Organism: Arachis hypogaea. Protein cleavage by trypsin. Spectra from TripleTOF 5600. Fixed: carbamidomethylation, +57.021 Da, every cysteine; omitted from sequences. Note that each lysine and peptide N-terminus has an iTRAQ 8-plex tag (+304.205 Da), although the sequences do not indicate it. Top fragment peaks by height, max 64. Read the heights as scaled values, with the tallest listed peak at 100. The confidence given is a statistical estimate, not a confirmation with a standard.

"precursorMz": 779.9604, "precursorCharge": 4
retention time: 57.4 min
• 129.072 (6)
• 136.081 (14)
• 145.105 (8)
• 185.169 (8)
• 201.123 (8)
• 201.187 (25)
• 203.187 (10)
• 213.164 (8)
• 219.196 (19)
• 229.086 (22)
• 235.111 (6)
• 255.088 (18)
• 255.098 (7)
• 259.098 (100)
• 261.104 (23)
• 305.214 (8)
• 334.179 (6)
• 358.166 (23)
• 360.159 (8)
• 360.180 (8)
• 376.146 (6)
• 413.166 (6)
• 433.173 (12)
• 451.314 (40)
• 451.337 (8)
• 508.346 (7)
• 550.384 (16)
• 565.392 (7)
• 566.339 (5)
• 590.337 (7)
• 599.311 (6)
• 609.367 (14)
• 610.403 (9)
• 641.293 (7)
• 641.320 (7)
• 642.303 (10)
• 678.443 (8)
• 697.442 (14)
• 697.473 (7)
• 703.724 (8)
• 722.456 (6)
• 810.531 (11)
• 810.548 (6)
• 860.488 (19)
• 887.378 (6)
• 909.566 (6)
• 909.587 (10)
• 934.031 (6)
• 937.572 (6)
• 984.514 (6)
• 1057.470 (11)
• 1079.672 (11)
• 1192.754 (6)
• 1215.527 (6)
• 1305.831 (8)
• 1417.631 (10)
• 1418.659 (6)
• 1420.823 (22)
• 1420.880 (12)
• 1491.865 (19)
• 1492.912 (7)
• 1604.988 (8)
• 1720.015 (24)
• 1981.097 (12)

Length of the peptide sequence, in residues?
19 residues in total.

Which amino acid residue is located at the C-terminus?
Residue: lysine (K).

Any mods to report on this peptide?
Nope.

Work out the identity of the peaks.
ion	m/z
y(1)	451.31
y(2)	550.38
y(3)	697.44
y(4)	810.53
b(11)++	934.03
b(4)	1079.67
b(5)	1192.75
b(6)	1305.83
b(7)	1420.88
b(9)	1604.99
b(10)	1720.02
b(12)	1981.10

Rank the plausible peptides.
KLNDLLDALDFNQVVIFVK (very strong)